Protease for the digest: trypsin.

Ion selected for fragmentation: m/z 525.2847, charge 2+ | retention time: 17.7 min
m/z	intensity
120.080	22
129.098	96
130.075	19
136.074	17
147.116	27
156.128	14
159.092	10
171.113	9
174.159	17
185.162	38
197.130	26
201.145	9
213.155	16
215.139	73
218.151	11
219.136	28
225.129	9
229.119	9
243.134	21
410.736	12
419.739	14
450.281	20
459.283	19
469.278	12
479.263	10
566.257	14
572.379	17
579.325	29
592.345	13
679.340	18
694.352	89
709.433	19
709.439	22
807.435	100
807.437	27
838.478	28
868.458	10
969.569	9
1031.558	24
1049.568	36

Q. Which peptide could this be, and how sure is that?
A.
  EIIDEFRK	0.99

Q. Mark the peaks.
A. 120.080 [immonium F]; 215.139 [a2]; 243.134 [b2]; 450.281 [y3]; 579.325 [y4]; 694.352 [y5]; 807.437 [y6]; 1049.568 [precursor]